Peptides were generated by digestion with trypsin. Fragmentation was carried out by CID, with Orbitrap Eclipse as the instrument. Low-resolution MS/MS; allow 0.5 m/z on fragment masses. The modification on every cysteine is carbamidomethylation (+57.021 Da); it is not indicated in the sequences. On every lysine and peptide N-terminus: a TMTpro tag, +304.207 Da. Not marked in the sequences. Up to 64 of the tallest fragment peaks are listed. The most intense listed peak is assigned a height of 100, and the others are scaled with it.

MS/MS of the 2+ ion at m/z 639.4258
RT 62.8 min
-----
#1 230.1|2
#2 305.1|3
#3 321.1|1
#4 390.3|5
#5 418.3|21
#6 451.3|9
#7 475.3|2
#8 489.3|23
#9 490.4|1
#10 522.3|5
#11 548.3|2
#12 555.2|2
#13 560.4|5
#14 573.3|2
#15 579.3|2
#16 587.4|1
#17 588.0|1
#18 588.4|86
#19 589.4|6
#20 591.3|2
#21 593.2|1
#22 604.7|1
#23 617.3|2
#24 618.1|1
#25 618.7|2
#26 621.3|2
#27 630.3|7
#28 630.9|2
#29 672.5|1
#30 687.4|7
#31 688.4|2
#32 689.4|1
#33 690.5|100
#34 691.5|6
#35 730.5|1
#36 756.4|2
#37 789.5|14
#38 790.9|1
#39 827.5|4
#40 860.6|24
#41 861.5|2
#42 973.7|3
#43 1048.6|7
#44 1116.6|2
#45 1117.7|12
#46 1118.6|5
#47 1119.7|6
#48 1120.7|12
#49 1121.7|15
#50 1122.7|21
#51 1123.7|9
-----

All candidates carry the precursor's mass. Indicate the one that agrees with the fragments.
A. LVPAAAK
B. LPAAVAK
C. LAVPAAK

C = LAVPAAK. Compare the matched b and y ions: 7 for A, 7 for B and 11 for C.

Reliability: very strong
Assignments: 451.3 [y1]; 522.3 [y2]; 690.5 [y4]; 789.5 [y5]; 860.6 [y6]; 418.3 [b1]; 489.3 [b2]; 588.4 [b3]; 756.4 [b5]; 827.5 [b6]; 390.3 [a1]; 560.4 [a3]; 630.3 [parent-18^2]; 490.4 [b2+i]; 589.4 [b3+i]; 691.5 [y4+i]; 861.5 [y6+i]